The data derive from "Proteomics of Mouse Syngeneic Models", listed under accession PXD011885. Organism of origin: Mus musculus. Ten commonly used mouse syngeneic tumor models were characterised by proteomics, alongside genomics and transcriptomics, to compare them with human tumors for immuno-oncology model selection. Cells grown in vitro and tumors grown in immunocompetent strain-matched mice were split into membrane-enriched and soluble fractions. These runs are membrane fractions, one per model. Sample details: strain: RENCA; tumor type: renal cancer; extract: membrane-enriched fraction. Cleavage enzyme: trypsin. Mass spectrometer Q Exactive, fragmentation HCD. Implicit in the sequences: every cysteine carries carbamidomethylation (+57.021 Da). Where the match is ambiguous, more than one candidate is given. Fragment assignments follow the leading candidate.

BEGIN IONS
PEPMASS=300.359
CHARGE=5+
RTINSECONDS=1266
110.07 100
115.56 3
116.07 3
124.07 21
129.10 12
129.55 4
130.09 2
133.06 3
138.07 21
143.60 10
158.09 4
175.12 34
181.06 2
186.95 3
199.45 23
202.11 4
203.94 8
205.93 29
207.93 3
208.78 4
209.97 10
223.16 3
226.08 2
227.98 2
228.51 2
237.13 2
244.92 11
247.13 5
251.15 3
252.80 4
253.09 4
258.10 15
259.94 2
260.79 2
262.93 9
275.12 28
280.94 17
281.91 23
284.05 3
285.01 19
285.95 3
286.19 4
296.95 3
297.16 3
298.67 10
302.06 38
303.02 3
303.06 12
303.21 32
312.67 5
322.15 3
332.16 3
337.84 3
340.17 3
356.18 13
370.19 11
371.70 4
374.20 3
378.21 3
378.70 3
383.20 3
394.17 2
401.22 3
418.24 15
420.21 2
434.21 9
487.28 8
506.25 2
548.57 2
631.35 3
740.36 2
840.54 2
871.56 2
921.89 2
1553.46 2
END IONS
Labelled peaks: 175.12 (y1 +R), 303.21 (y2 +K), 418.24 (y3 +D), 631.35 (y5 +NV), 506.25 (y8 2+ +HDQ), 337.84 (y8 3+), 275.12 (b2 +HH), 138.07 (b2 2+), 374.20 (b3 +V), 487.28 (b4 +L), 312.67 (b5 2+ +H), 208.78 (b5 3+), 370.19 (b6 2+ +D), 247.13 (b6 3+), 434.21 (b7 2+ +Q), 158.09 (y1-NH3), 286.19 (y2-NH3), 143.60 (y2-NH3 2+), 401.22 (y3-NH3), 371.70 (y6-NH3 2+), 356.18 (b3-H2O), 296.95 (precursor-NH3 5+), 223.16 (LH-CO internal), 237.13 (HV internal), 251.15 (LH internal), 253.09 (HD internal), 110.07 (imm H), 297.16 (precursor-NH3 5+ isotope)
Ranking: {"HHVLHDQNVDKR": "90%"}
Modified residues: none; Chemical formula: C63H100N24O19; Monoisotopic mass: 1496.7597 Da; Intensity explained: 50%; Cleavages seen: 9 of 11; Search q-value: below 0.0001; Organism: Mus musculus; Observed mass: 1496.759 Da; Order not shown by the fragments: N8-V9